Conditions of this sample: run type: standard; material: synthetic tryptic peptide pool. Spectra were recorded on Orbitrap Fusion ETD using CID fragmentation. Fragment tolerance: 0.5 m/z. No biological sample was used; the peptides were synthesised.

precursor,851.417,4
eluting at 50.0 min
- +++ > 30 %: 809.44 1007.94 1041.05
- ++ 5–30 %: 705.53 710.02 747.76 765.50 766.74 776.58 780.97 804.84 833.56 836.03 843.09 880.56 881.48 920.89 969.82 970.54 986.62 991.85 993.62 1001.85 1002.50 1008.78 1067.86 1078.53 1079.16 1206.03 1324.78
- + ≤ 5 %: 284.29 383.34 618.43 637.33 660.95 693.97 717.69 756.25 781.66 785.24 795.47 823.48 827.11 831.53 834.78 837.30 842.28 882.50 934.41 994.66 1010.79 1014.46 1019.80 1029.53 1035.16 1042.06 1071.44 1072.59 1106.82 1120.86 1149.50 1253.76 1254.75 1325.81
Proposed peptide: GILVNM(ox)DNNIIQHYSNHVAFLLDM(ox)GELDGK
Confidence in the match: 98%
Mods: oxidation on M6 and oxidation on M24
Molecular formula: C148H232N40O48S2
Theoretical neutral mass: 3401.6384 Da
Intensity explained: 37%
Bonds covered: 12 of 29
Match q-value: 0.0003
Neutral mass: 3401.639 Da
Stretches of unproven order: G1-I2, D7-N16, H17-A19, G25-K30
Marked peaks:
b3: 284.29
y6: 618.43
y7: 765.50
b20^3: 766.74
y14^2: 780.97
y8: 880.56
y24^3: 920.89
y25^3: 969.82
b9-17: 970.54
y9: 993.62
y9 13C: 994.66
y26^3: 1007.94
y28^3: 1078.53
y10: 1106.82
y11: 1253.76
y11 13C: 1254.75